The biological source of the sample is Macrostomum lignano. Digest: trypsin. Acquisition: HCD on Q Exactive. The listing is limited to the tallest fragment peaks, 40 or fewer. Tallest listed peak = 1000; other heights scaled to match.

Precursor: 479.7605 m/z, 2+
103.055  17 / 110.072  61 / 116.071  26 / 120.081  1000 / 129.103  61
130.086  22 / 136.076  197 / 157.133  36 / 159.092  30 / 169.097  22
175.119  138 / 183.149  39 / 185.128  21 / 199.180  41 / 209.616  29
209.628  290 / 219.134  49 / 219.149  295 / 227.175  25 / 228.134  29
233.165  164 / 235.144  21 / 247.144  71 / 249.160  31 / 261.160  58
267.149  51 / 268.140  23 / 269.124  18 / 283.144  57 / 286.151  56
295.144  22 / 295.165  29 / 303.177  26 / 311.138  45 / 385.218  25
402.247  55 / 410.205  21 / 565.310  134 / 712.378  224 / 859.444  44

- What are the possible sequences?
  VFFYVQR (confidence 0.99)

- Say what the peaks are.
  120.081	F immonium
136.076	Y immonium
175.119	y1
219.149	a2
228.134	VQ internal
247.144	b2
267.149	FF-CO internal
283.144	FY-CO internal
286.151	y2-NH3
295.144	FF internal
303.177	y2
311.138	FY internal
385.218	y3-NH3
402.247	y3
410.205	FYV internal
565.310	y4
712.378	y5
859.444	y6

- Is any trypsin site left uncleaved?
  It has none.

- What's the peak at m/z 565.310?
  Ion y4 is the peak at m/z 565.310: the last 4 residues (YVQR), charge 1+.

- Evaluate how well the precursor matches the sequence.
  Since the calculated m/z is 479.7609, the error works out to -0.8 ppm.

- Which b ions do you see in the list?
  b2.